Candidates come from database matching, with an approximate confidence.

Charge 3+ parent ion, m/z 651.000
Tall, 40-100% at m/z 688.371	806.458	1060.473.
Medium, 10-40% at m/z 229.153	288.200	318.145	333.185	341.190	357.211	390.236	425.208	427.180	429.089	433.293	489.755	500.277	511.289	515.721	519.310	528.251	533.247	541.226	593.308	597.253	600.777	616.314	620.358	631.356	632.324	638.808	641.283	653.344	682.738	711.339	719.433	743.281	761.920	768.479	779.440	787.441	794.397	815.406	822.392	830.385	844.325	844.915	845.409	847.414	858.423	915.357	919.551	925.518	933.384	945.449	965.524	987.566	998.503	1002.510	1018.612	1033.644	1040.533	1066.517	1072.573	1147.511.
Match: DASSLSDDAAVLSVTSTLAK [probable]
Modified residues: none
Monoisotopic mass: 1949.9793 Da
Precursor neutral mass: 1949.978 Da
Fragment ions: 519.310 [y5] | 620.358 [y6] | 719.433 [y7] | 806.458 [y8] | 919.551 [y9] | 1018.612 [y10] | 933.384 [b10] | 844.325 [b9-18] | 915.357 [b10-18]

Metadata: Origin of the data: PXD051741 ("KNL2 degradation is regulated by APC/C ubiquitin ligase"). Sample source (organism): Arabidopsis thaliana. The sample: extract: IgG bead affinity purification, in-gel tryptic digest. For digestion, trypsin was used. Analysis was carried out on maXis.